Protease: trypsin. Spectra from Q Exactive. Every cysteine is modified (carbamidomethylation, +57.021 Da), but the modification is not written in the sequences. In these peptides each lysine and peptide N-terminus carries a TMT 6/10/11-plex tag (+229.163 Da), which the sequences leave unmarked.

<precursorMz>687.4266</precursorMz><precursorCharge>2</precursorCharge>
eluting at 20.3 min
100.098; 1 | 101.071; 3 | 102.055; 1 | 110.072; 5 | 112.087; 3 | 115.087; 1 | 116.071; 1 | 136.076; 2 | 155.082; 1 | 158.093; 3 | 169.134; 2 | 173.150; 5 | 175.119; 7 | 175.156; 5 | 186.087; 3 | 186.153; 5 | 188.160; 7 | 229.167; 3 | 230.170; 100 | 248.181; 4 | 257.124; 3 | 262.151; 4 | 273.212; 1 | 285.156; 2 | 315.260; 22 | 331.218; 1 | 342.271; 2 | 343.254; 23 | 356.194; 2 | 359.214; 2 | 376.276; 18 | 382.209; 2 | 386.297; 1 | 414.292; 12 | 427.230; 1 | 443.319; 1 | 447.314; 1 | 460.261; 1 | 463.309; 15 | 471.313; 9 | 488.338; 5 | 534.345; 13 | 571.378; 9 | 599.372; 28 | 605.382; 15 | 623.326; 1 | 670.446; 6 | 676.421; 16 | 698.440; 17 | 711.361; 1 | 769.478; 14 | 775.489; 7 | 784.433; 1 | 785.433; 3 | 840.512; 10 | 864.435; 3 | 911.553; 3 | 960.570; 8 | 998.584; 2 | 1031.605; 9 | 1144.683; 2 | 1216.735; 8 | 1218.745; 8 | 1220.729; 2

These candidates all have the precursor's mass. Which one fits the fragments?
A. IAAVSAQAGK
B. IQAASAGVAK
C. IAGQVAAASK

The answer is C, IAGQVAAASK. Per candidate, the matched b and y ions number 6 for A, 6 for B and 17 for C.

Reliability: very high, 99%
Ion assignments:
  101.071 immonium Q
  158.093 internal-GQ-CO
  186.087 internal-GQ
  230.170 tag ion
  257.124 internal-AGQ
  285.156 internal-GQV
  315.260 a1+
  343.254 b1+
  356.194 internal-AGQV
  376.276 y1+
  386.297 a2+
  414.292 b2+
  443.319 a3+
  463.309 y2+
  471.313 b3+
  534.345 y3+
  571.378 a4+
  599.372 b4+
  605.382 y4+
  670.446 a5+
  676.421 y5+
  698.440 b5+
  769.478 b6+
  775.489 y6+
  840.512 b7+
  911.553 b8+
  960.570 y8+
  998.584 b9+
  1031.605 y9+